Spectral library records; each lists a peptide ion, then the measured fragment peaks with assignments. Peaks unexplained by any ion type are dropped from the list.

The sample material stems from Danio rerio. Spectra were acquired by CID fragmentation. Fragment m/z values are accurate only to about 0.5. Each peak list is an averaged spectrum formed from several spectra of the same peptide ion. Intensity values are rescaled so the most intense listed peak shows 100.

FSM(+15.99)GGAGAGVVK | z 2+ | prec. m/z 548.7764
382.20 , 13 <b3>; 402.20 , 23 <y4>; 431.80 , 62 <y10^2>; 473.40 , 12 <y5>; 475.20 , 14 <y11^2>
530.40 , 44 <y6>; 539.80 , 100 <prec-18^2>; 601.40 , 23 <y7>; 658.40 , 35 <y8>; 659.40 , 14 <y8 iso1>
715.40 , 92 <y9>; 716.40 , 53 <y9 iso1>; 833.40 , 17 <b10-18>; 834.40 , 10 <b10-18 iso1>; 851.40 , 9 <b10>
862.40 , 25 <y10>; 863.40 , 11 <y10 iso1>; 932.40 , 16 <b11-18 or y11-17>; 950.40 , 9 <b11>
Reliability: firm

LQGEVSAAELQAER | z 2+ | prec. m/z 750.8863
375.20 , 14 <y3>; 411.40 , 10 <b4-17>; 503.40 , 27 <y4>; 509.40 , 9 <b5-18>; 527.40 , 11 <b5>
616.40 , 41 <y5>; 685.40 , 9 <b7>; 745.40 , 55 <y6>; 816.40 , 28 <y7>; 887.60 , 30 <y8>
974.60 , 100 <y9>; 981.60 , 14 <b10-17>; 998.60 , 16 <b10>; 1073.60 , 38 <y10>; 1126.60 , 18 <b11>
1259.60 , 35 <y12>
Reliability: firm

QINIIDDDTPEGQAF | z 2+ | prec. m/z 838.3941
356.00 , 13 <b3>; 422.20 , 13 <y4>; 452.20 , 13 <b4-17>; 469.20 , 27 <b4>; 582.20 , 45 <b5>
583.20 , 17 <b5 iso1>; 648.20 , 100 <y6>; 649.20 , 35 <y6 iso1>; 697.20 , 25 <b6>; 698.20 , 12 <b6 iso1>
749.20 , 29 <y7>; 812.20 , 14 <b7>; 864.20 , 13 <y8>; 927.40 , 27 <b8>; 928.40 , 16 <b8 iso1>
979.20 , 27 <y9>; 1010.40 , 13 <b9-18>; 1028.40 , 73 <b9>; 1029.40 , 39 <b9 iso1>; 1094.40 , 53 <y10>
1095.40 , 32 <y10 iso1>; 1207.40 , 34 <y11>; 1208.40 , 21 <y11 iso1>; 1254.60 , 17 <b11>; 1255.40 , 14 <b11 iso1>
1320.40 , 14 <y12>; 1321.40 , 12 <y12 iso1>; 1439.40 , 25 <b13>; 1440.60 , 21 <b13 iso1>
Reliability: firm

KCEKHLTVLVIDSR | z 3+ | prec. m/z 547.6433
262.20 , 5 <y2>; 361.20 , 10 <b3>; 490.40 , 24 <y4>; 491.40 , 5 <y4 iso1>; 508.40 , 4 <y9^2>
526.80 , 9 <b9^2>; 541.40 , 100 <prec-18^3>; 576.40 , 11 <b10^2>; 589.40 , 18 <y5>; 590.40 , 5 <y5 iso1>
702.40 , 4 <y6>
Reliability: firm